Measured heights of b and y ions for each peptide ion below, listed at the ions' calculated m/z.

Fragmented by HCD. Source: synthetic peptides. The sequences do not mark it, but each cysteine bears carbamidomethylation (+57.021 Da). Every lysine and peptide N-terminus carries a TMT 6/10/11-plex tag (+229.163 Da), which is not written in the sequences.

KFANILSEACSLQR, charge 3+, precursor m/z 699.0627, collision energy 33
175.119; 16 [y1] | 294.218; 7 [b1^2] | 303.178; 2 [y2] | 367.752; 10 [b2^2]
403.270; 20 [b3^2] | 416.262; 1 [y3] | 460.292; 100 [b4^2] | 516.834; 73 [b5^2]
573.376; 52 [b6^2] | 587.428; 4 [b1] | 616.892; 23 [b7^2] | 663.324; 11 [y5]
681.413; 26 [b8^2] | 716.932; 19 [b9^2] | 734.361; 24 [y6] | 734.497; 3 [b2]
796.947; 8 [b10^2] | 805.534; 2 [b3] | 840.463; 8 [b11^2] | 863.404; 15 [y7]
919.577; 11 [b4] | 950.436; 66 [y8] | 961.034; 7 [b13^2] | 1032.661; 4 [b5]
1063.520; 40 [y9] | 1145.745; 4 [b6] | 1176.604; 6 [y10] | 1290.647; 11 [y11]
1508.753; 4 [y13]

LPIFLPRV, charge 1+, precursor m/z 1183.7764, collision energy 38
343.254; 100 [b1] | 371.240; 24 [y3] | 440.307; 21 [b2] | 484.324; 9 [y4]
553.391; 48 [b3] | 631.393; 4 [y5] | 700.460; 96 [b4] | 813.544; 55 [b5]
841.529; 10 [y7] | 1066.698; 5 [b7]

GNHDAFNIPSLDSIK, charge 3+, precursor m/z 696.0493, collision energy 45
269.650; 19 [b3^2] | 287.192; 3 [b1] | 327.164; 100 [b4^2] | 362.682; 40 [b5^2]
376.276; 26 [y1] | 401.235; 21 [b2] | 436.217; 3 [b6^2] | 489.360; 6 [y2]
493.238; 3 [b7^2] | 538.294; 7 [b3] | 576.392; 14 [y3] | 653.320; 21 [b4]
691.419; 7 [y4] | 724.358; 7 [b5] | 804.503; 2 [y5] | 871.426; 2 [b6]
891.535; 3 [y6] | 985.469; 4 [b7] | 988.588; 4 [y7]